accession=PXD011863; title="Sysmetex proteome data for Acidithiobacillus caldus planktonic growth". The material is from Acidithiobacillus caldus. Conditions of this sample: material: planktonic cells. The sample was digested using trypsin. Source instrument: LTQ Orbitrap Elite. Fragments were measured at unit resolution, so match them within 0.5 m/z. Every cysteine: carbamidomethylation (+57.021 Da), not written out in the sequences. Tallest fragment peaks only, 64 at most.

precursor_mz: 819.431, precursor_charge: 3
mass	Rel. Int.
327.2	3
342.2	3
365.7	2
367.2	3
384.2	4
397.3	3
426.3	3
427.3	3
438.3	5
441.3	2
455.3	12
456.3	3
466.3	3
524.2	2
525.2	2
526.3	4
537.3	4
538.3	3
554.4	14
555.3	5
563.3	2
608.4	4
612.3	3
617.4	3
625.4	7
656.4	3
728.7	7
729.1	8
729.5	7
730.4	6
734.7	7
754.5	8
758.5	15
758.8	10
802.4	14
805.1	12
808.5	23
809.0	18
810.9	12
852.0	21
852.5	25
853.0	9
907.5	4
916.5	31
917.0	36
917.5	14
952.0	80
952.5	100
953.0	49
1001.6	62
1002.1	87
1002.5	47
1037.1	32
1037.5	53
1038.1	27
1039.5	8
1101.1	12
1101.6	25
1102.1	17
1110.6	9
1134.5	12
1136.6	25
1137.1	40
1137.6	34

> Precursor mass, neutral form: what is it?
M = (m/z − 1.00728) × 3 = 2455.271 Da.

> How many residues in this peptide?
Number of residues: 26.

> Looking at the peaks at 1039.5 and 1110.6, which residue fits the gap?
The difference is 71.1, which corresponds to alanine (A), residue mass 71.0.

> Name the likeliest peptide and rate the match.
AIAQAVAESSAFSIAGGGDTIAAIHK (0.99)

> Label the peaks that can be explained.
397.3  y3
1039.5  y11
1110.6  y12
612.3  y13²⁺
808.5  y17²⁺
852.0  y18²⁺
916.5  y19²⁺
952.0  y20²⁺
1001.6  y21²⁺
1037.1  y22²⁺
1101.1  y23²⁺
1136.6  y24²⁺
384.2  b4
455.3  b5
554.4  b6
625.4  b7
754.5  b8
617.4  b13²⁺
367.2  b4-NH3
438.3  b5-NH3
537.3  b6-NH3
456.3  b5 isotope
555.3  b6 isotope

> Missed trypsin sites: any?
No missed cleavages.